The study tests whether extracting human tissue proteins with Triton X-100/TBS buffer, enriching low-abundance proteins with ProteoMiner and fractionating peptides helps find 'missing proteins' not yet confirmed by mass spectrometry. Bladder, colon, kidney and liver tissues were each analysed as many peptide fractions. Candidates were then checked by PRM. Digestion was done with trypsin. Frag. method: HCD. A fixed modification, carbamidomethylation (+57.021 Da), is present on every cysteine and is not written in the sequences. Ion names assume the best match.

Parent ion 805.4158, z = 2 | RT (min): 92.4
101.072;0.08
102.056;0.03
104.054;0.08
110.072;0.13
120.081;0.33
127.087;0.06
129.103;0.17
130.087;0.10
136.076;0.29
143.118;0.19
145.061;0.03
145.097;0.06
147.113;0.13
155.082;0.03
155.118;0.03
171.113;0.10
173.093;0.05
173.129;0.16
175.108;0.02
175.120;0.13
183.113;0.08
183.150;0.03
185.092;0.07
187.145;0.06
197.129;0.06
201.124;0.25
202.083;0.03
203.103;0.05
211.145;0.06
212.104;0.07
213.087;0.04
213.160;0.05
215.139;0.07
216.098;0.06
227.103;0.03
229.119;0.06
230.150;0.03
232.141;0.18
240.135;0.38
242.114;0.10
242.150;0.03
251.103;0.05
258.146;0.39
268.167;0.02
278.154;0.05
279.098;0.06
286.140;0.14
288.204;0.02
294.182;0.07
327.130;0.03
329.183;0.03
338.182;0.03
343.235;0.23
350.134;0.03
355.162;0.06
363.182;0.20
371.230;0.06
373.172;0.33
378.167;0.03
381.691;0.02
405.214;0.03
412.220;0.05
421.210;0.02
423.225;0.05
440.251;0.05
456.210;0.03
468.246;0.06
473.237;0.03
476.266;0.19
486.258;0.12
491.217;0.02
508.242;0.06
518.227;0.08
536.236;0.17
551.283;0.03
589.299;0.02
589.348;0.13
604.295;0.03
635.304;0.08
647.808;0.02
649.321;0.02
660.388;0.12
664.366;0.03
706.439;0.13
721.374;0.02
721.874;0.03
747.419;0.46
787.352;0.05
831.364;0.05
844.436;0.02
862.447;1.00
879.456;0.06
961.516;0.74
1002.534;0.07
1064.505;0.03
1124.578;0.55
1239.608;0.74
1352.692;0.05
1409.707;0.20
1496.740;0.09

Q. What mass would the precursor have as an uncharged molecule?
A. It comes to 1608.817 Da, via (m/z − 1.00728) × 2.

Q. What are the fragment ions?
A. 175.120 -> y1 +R | 232.141 -> y2 +G | 363.182 -> y3 +M | 476.266 -> y4 +L | 589.348 -> y5 +L | 660.388 -> y6 +A | 747.419 -> y7 +S | 862.447 -> y8 +D | 961.516 -> y9 +V | 1124.578 -> y10 +Y | 1239.608 -> y11 +D | 1352.692 -> y12 +L | 1409.707 -> y13 +G | 1496.740 -> y14 +S | 201.124 -> b2 +IS | 258.146 -> b3 +G | 371.230 -> b4 +L | 486.258 -> b5 +D | 649.321 -> b6 +Y | 844.436 -> y8-H2O | 183.113 -> b2-H2O | 240.135 -> b3-H2O | 468.246 -> b5-H2O | 173.129 -> a2 | 230.150 -> a3 | 343.235 -> a4 | 143.118 -> internal-GL-CO | 145.061 -> internal-SG | 171.113 -> internal-GL | 229.119 -> internal-LD | 251.103 -> internal-DY-CO | 279.098 -> internal-DY | 286.140 -> internal-GLD | 373.172 -> internal-SGLD | 378.167 -> internal-DYV | 104.054 -> M immonium | 136.076 -> Y immonium

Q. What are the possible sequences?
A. ISGLDYVDSALLMGR, 99%